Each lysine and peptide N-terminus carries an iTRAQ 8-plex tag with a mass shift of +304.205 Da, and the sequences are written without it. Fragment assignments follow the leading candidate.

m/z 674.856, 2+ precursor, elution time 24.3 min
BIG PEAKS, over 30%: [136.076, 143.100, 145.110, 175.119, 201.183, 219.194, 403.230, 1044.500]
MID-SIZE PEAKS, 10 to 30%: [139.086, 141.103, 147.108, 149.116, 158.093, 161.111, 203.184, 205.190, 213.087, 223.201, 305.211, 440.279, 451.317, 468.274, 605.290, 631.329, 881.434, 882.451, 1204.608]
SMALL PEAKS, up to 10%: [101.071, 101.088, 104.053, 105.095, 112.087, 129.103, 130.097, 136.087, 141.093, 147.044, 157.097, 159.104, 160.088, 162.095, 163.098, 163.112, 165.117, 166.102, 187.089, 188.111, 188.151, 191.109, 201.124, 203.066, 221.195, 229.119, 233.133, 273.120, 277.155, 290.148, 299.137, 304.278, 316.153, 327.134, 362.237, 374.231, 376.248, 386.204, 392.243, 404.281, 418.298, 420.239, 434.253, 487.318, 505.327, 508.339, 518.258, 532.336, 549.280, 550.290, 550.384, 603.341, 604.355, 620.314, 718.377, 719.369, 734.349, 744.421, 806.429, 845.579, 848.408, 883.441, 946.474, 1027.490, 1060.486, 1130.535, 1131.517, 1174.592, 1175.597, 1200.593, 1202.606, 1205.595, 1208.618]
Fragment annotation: {"175.119": "y1", "290.148": "y2", "403.230": "y3", "518.258": "y4", "605.290": "y5", "718.377": "y6", "881.434": "y7", "468.274": "b1", "631.329": "b2", "744.421": "b3", "946.474": "b5", "1174.592": "b7", "158.093": "y1-NH3", "273.120": "y2-NH3", "386.204": "y3-NH3", "440.279": "a1", "603.341": "a2", "112.087": "imm(R-NH3)", "136.076": "imm(Y)", "305.211": "cleaved tag", "1175.597": "b7 M+1"}
Rank 1: YYLSDLDR [50%]; else YYLSDIDR [50%]
I/L variants: identical fragment masses.
Observed mass: 1347.697 Da

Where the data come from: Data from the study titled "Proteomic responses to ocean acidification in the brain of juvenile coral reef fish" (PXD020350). The sample derives from Acanthochromis polyacanthus. Sample details: material: whole brain; time: juvenile, 5 weeks old; extract: protein, tryptic peptides, SCX fractionated; mixed channels: control and elevated CO2 (short-term, long-term, inter-generational) for sensitive and tolerant parental phenotypes. The digesting enzyme was trypsin. Note that the instrument was Q Exactive HF.